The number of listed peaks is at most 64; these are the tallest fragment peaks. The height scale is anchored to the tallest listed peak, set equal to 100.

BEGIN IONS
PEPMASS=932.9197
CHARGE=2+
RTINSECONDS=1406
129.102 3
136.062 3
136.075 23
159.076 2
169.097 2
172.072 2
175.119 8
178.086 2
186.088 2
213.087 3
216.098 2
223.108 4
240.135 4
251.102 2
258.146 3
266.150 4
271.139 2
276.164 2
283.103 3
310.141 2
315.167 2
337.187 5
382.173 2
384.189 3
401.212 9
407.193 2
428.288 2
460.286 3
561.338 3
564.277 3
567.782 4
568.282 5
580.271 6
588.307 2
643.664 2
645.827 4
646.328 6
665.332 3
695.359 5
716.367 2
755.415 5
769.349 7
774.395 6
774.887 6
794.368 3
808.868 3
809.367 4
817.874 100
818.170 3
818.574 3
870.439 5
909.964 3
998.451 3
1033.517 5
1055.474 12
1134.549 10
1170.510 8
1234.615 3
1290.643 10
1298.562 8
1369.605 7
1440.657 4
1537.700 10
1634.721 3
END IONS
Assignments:
y1 175.12
y3 401.21
y4 564.28
y6 794.37
y8 998.45
y9 1055.47
y10 1170.51
y11 1298.56
y12 1369.61
y13 1440.66
y14 1537.70
y14^2+ 769.35
y15 1634.72
y15^2+ 817.87
y3-NH3 384.19
y15-H2O^2+ 808.87
y15-NH3^2+ 809.37
b2-H2O 213.09
b3-H2O 310.14
b4-H2O 407.19
int(PA) 169.10
int(SY-CO) 223.11
int(PAA) 240.14
int(SY) 251.10
int(PPA) 266.15
int(AAQ) 271.14
int(PPAA) 337.19
int(PPAAQD) 580.27
Imm-Y 136.08
Candidate: ETPPAAQDGGFE[+14.0157]SYPER
Posterior probability: 75%
Other contenders: none in contention
Precursor neutral mass: 1863.825 Da

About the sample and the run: Proteins were cut into peptides with trypsin. The instrument was Orbitrap Exploris 480, and the fragmentation method was HCD.